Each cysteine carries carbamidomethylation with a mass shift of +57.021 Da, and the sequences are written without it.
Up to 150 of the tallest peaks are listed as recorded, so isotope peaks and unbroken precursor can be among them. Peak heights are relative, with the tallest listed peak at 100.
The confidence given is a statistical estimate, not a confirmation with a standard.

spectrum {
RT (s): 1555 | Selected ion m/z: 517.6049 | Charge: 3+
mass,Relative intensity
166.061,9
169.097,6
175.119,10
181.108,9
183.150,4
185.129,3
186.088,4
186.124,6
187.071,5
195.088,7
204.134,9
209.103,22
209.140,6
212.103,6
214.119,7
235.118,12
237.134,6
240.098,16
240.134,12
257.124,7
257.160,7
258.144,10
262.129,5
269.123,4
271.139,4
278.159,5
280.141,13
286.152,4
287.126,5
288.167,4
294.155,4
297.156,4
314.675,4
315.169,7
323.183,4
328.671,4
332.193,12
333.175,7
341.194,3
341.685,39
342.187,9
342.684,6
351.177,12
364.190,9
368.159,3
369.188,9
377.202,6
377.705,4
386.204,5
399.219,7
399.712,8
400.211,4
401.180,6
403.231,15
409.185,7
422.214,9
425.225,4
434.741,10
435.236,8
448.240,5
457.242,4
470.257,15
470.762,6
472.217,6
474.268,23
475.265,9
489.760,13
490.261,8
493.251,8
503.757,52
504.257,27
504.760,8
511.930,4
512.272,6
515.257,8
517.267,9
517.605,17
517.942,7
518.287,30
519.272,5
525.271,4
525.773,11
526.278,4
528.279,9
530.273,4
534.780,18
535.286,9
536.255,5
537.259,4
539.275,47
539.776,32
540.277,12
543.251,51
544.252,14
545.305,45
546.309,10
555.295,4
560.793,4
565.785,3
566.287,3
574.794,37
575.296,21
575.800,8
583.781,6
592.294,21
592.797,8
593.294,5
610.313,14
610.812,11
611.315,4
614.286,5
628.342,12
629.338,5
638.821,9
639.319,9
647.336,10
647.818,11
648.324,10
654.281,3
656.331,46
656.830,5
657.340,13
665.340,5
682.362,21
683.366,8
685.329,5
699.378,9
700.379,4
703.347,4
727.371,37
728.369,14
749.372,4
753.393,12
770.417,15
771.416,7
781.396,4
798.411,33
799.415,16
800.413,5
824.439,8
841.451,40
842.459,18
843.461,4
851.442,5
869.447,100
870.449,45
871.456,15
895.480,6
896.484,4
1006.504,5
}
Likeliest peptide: ERDAAIAAAHAAAGQK
Certainty: firm
Mods: none
Molecular formula: C64H107N23O22
Precursor mass error: -2.1 ppm
Cleavages seen: 13 of 15
From protein: Uncharacterized protein (Rmet_4400, Q1LF11)
Precursor neutral mass: 1549.793 Da
Assigned peaks: 332.193 is y3, 403.231 is y4, 474.268 is y5, 545.305 is y6, 682.362 is y7, 341.685 is y7++, 753.393 is y8, 377.202 is y8++, 824.439 is y9, 895.480 is y10, 448.240 is y10++, 286.152 is b2, 401.180 is b3, 472.217 is b4, 543.251 is b5, 656.331 is b6, 328.671 is b6++, 727.371 is b7, 364.190 is b7++, 798.411 is b8, 399.712 is b8++, 869.447 is b9, 1006.504 is b10, 503.757 is b10++, 539.275 is b11++, 574.794 is b12++, 610.313 is b13++, 638.821 is b14++, 257.160 is y2-H2O, 258.144 is y2-NH3, 315.169 is y3-NH3, 386.204 is y4-NH3, 457.242 is y5-NH3, 528.279 is y6-NH3, 665.340 is y7-NH3, 333.175 is y7-NH3++, 269.123 is b2-NH3, 639.319 is b6-NH3, 851.442 is b9-H2O, 530.273 is b11-H2O++, 565.785 is b12-H2O++, 566.287 is b12-NH3++, 515.257 is a5, 628.342 is a6, 699.378 is a7, 770.417 is a8, 841.451 is a9, 511.930 is precursor-NH3+++, 517.605 is precursor+++, 181.108 is internal AH-CO, 185.129 is internal AI, 186.088 is internal GQ, 187.071 is internal DA, 209.103 is internal AH, 214.119 is internal AAA, 257.124 is internal AGQ, 271.139 is internal AAAG, 280.141 is internal AAH, 351.177 is internal AAAH, 342.187 is y7++ isotope, 377.705 is y8++ isotope, 400.211 is b8++ isotope, 504.257 is b10++ isotope, 504.760 is b10++ 2nd isotope, 517.942 is precursor+++ isotope, 539.776 is b11++ isotope, 540.277 is b11++ 2nd isotope, 544.252 is b5 isotope, 546.309 is y6 isotope, 575.296 is b12++ isotope, 575.800 is b12++ 2nd isotope, 610.812 is b13++ isotope, 611.315 is b13++ 2nd isotope, 657.340 is b6 isotope, 683.366 is y7 isotope, 700.379 is a7 isotope, 728.369 is b7 isotope, 771.416 is a8 isotope, 799.415 is b8 isotope, 800.413 is b8 2nd isotope, 842.459 is a9 isotope, 843.461 is a9 2nd isotope, 870.449 is b9 isotope, 871.456 is b9 2nd isotope, 896.484 is y10 isotope

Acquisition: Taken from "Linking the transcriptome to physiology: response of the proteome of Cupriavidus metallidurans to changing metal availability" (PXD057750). The analysed material came from Cupriavidus metallidurans CH34. Recorded for this sample: medium: Tris-buffered mineral salt medium with sodium gluconate. Enzyme used for proteolysis: trypsin. Spectra were recorded on Orbitrap Exploris 480 using HCD fragmentation.